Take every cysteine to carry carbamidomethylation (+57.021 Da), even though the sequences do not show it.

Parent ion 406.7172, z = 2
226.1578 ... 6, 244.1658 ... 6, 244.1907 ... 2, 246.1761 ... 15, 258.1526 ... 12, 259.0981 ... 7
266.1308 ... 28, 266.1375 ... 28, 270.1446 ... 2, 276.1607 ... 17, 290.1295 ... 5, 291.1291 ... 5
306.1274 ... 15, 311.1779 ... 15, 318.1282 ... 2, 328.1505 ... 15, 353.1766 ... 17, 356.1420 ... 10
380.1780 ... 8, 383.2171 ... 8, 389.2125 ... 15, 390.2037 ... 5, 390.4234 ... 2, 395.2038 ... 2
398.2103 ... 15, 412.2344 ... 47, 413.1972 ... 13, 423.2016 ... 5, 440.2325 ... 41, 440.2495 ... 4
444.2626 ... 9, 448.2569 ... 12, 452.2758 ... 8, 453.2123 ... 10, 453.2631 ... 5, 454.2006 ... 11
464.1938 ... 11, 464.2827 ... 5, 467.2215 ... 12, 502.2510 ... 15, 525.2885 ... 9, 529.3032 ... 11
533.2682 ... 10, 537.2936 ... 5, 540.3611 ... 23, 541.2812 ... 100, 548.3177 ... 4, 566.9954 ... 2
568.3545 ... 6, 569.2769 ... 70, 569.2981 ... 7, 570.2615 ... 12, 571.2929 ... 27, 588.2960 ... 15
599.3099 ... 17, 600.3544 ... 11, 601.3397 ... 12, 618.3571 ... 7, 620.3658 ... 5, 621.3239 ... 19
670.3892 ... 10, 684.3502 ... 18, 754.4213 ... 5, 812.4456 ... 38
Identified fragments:
* 244.17 = y2
* 502.25 = y4
* 599.31 = y5
* 311.18 = b3
* 440.23 = b4
* 569.28 = b5
* 226.16 = y2-18
* 423.20 = b4-17
* 412.23 = a4
* 398.21 = precursor-17(2+)
Possible sequences:
* GRPEEPK 0.80
Neutral mass: 811.420 Da

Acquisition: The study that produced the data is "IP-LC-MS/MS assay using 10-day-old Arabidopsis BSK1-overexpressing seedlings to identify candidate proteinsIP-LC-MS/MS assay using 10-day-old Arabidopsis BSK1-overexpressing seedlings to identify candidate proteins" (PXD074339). Organism: Arabidopsis thaliana. The sample: material: seedlings; time: 10 days; extract: anti-GFP immunoprecipitation. Proteins were digested with trypsin. Fragmentation: CID; instrument: timsTOF Pro.